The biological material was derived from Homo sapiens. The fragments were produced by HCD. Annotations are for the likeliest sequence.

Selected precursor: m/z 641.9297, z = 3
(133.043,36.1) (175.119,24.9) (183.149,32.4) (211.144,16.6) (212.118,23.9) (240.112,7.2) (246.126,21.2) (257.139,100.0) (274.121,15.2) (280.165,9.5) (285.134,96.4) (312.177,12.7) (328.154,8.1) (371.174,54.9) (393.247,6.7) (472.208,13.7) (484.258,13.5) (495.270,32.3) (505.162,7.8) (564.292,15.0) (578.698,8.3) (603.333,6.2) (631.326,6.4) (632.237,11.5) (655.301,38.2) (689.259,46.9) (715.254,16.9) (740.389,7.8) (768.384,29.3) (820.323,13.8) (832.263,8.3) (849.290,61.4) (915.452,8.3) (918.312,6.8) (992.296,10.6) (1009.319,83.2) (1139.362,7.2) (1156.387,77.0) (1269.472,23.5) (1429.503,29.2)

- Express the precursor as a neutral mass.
  That works out to 1922.767 Da: (m/z − 1.00728) × 3.

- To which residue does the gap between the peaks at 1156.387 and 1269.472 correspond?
  The peaks are 113.085 apart, matching leucine or isoleucine (L/I) with residue mass 113.084.

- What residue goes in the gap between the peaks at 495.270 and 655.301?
  Difference 160.031, in line with cysteine (C) with carbamidomethylation (residue mass 160.031).

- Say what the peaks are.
  175.119 = y1 +R; 312.177 = y2 +H; 472.208 = y3 +C[+57.0215]; 632.237 = y4 +C[+57.0215]; 689.259 = y5 +G; 849.290 = y6 +C[+57.0215]; 1009.319 = y7 +C[+57.0215]; 505.162 = y7^2; 1156.387 = y8 +F; 578.698 = y8^2; 1269.472 = y9 +I; 1429.503 = y10 +C[+57.0215]; 715.254 = y10^2; 820.323 = y12^2 +PI; 285.134 = b2 +HF; 495.270 = b4 +PI; 655.301 = b5 +C[+57.0215]; 328.154 = b5^2; 768.384 = b6 +I; 915.452 = b7 +F; 832.263 = y6-17; 992.296 = y7-17; 1139.362 = y8-17; 257.139 = a2; 740.389 = a6; 183.149 = internal PI-28; 211.144 = internal PI; 246.126 = internal IC[+57.0215]-28; 274.121 = internal IC[+57.0215]; 371.174 = internal PIC[+57.0215]; 484.258 = internal PIC[+57.0215]I; 631.326 = internal PIC[+57.0215]IF; 133.043 = imm C(cam)

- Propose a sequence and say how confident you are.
  HFPIC[+57.0215]IFC[+57.0215]C[+57.0215]GC[+57.0215]C[+57.0215]HR, probability 99%

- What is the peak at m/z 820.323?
  Identity of m/z 820.323: y12^2 - the last 12 residues (PICIFCCGCCHR), charge 2+.